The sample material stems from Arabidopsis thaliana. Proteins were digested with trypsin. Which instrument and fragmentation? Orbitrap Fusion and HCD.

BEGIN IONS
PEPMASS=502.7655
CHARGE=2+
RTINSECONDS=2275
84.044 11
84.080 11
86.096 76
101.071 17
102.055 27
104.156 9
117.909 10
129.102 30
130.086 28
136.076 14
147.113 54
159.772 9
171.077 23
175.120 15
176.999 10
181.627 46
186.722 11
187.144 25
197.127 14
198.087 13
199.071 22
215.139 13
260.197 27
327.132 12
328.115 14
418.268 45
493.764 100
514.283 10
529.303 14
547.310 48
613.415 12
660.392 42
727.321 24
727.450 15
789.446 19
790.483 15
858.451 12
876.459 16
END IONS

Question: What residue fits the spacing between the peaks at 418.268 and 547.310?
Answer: The spacing of 129.042 matches glutamate (E), whose residue mass is 129.043.

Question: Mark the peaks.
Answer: {"parent-H2O++": 493.764, "immonium L/I": 86.096, "y1": 147.113, "y5": 547.310, "y4": 418.268, "y6": 660.392, "y1-H2O": 129.102, "y1-NH3": 130.086, "immonium E": 102.055, "y2": 260.197, "b7-H2O": 727.321, "b2-NH3": 199.071, "a1": 101.071, "b3-NH3": 328.115, "y5-H2O": 529.303, "b2-H2O": 198.087, "y8-H2O": 858.451, "b3-H2O": 327.132, "immonium E-H2O": 84.044, "immonium K-NH3": 84.080}

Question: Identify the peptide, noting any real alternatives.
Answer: QSELESALK (prob. 99%)

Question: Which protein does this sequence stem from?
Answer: WIT1/2 N-terminal helical bundle domain-containing protein (AXX17_At2g28560, A0A178VW20), residues 1211 to 1219; it is shared, with other genes numbering 4.

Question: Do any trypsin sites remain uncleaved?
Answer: No.

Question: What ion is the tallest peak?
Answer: The identity of the m/z 493.764 peak is parent-H2O++: the whole peptide after loss of water.

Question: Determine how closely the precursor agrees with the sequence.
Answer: The computed m/z is 502.7666; the error is therefore -2.1 ppm.